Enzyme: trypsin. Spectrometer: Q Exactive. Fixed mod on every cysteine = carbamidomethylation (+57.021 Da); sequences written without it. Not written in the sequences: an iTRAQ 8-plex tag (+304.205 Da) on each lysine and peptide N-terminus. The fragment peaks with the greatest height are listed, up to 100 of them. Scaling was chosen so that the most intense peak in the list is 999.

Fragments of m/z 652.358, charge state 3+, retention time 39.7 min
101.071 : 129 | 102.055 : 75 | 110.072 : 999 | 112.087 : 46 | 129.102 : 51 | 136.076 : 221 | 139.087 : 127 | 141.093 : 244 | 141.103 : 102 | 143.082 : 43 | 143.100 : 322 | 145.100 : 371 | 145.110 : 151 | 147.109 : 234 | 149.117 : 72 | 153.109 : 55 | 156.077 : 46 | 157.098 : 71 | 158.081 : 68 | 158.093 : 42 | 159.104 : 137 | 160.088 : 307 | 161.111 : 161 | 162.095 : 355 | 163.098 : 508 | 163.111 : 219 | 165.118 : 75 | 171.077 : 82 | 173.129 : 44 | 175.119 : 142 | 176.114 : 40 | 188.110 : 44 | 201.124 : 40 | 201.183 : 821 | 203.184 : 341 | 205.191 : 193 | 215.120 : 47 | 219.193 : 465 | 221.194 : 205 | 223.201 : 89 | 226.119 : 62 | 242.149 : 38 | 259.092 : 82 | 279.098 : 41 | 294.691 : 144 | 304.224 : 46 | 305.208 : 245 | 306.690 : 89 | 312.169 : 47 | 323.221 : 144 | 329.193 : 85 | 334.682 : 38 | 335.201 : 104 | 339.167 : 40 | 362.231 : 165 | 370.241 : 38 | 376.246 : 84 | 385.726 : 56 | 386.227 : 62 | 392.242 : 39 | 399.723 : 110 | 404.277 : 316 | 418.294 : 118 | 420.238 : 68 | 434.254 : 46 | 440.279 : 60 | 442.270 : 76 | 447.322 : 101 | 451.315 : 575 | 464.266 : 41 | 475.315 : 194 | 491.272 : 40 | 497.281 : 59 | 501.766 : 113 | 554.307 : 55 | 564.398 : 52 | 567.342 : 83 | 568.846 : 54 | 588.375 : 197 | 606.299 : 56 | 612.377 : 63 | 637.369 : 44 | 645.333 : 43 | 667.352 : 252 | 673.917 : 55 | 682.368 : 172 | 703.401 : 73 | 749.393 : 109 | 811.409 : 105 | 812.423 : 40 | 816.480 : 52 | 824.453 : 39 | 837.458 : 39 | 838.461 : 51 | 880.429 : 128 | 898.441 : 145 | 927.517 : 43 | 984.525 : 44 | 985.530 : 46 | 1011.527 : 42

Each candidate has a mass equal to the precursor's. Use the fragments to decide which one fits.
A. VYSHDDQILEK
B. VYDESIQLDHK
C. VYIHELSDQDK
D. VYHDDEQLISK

Result: B, VYDESIQLDHK. b and y ions matched to peaks: 3 for A, 11 for B, 3 for C and 3 for D.

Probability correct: 99%
Peak assignments:
  101.071 imm. Q
  102.055 imm. E
  110.072 imm. H
  136.076 imm. Y
  294.691 y2++
  305.208 intact tag
  404.277 b1
  451.315 y1
  464.266 y5-NH3++
  567.342 b2
  588.375 y2
  682.368 b3
  703.401 y3
  811.409 b4
  816.480 y4
  880.429 b5-H2O
  898.441 b5
  927.517 y5-NH3
  1011.527 b6